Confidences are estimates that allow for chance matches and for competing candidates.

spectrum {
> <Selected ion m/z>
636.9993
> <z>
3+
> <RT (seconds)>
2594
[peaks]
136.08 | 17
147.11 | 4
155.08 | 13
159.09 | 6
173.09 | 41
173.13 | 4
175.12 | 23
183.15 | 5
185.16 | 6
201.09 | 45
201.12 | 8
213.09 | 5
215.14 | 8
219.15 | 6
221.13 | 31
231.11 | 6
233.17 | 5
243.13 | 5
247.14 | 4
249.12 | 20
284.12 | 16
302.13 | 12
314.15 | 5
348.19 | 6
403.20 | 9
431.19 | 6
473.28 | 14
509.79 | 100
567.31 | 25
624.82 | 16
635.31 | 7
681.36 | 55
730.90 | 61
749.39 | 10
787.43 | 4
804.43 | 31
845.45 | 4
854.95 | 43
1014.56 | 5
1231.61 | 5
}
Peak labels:
y1 +R	175.12
y4 +GLQ	473.28
y6 +FE	749.39
y8++ +IR	509.79
y9++ +D	567.31
y10++ +D	624.82
y11++ +I	681.36
y12++ +V	730.90
y13++ +F	804.43
y14++ +T	854.95
b2 +AE	201.09
b3 +T	302.13
y10-NH3	1231.61
b3-H2O	284.12
b4-H2O	431.19
a2	173.09
internal FV-CO	219.15
internal TF-CO	221.13
internal TF-H2O	231.11
internal FV	247.14
internal TF	249.12
internal TFV	348.19
Candidates:
* AETFVIDDIRFEGLQR, 99%
Calculated monoisotopic mass: 1907.9741 Da | Matched intensity: 83% | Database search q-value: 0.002 | Taxon: Aliivibrio salmonicida | Neutral mass: 1907.976 Da | Stretches of unproven order: A1-E2, I9-R10, F11-E12, G13-Q15

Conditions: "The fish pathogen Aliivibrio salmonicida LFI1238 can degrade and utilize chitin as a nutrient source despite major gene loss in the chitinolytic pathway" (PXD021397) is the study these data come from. In terms of species, the sample is from Aliivibrio salmonicida LFI1238. Sample details: strain: LFI1238; medium: minimal medium with 1% beta-chitin as sole carbon source; time: mid-exponential phase. Cleaved with trypsin. MS2 spectra: HCD, acquired on Q Exactive.